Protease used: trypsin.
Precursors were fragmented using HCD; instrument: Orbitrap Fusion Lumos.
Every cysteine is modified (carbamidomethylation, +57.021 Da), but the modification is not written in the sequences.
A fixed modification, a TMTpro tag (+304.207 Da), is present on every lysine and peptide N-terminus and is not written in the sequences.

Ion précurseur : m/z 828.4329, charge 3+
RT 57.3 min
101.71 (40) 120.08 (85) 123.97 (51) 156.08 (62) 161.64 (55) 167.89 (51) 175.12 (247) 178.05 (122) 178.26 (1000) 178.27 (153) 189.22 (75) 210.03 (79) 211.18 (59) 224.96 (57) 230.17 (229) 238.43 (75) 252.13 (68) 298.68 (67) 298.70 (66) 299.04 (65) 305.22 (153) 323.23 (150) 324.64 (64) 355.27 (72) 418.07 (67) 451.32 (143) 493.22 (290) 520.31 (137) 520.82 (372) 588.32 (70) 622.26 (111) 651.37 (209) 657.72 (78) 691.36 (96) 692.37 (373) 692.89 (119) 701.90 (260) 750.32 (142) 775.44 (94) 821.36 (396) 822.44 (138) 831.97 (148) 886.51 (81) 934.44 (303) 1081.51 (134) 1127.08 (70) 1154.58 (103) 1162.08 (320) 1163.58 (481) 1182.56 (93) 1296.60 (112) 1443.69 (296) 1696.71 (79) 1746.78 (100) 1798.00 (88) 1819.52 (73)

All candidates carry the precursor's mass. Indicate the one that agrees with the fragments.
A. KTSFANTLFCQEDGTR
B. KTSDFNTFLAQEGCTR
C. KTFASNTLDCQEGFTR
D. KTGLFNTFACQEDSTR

Option B.

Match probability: 99%
Peak identities: y(1) 175.12; y(4) 493.22; y(5) 622.26; y(6) 750.32; y(7) 821.36; y(8) 934.44; y(9) 1081.51; y(10) 1182.56; y(11) 1296.60; y(15) 1746.78; b(4)++ 520.82; b(6)++ 651.37; b(7)++ 701.90; b(8)++ 775.44; b(9)++ 831.97; b(7)-H2O++ 692.89; precursor-H2O+++ 822.44; Imm-F 120.08; whole tag 305.22